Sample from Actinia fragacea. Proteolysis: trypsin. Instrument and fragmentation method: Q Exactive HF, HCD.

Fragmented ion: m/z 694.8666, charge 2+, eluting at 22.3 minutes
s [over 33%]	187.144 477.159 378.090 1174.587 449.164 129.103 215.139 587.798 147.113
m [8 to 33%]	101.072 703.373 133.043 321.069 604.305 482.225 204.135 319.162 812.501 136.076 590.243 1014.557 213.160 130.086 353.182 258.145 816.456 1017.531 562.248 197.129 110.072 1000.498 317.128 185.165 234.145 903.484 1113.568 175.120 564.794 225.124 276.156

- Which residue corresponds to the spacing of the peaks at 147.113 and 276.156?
  Gap of 129.043 observed, consistent with residue mass 129.043 for glutamate (E).

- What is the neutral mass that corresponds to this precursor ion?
  It is 1387.719 Da, since (m/z − 1.00728) × 2 gives that value.

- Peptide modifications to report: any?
  Yes (carbamidomethylation on C3).

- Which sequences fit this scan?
  1) TIC(cam)SDGRPLIEK | 0.99

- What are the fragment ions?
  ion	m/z
y(1)-H2O	129.103
y(1)-NH3	130.086
immonium C(cam)	133.043
y(1)	147.113
a(2)	187.144
b(2)-H2O	197.129
b(2)	215.139
y(2)-H2O	258.145
y(2)	276.156
y(10)^2	587.798
y(7)	812.501
b(9)	1000.498
y(9)	1014.557
b(10)	1113.568
y(10)	1174.587

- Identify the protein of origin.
  heme oxygenase (biliverdin-producing) (LOC116298139, A0A6P8I4I4, Actinia tenebrosa), residues 194 to 205.

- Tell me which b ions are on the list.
  b2, b9 and b10.

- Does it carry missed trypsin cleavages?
  There are none.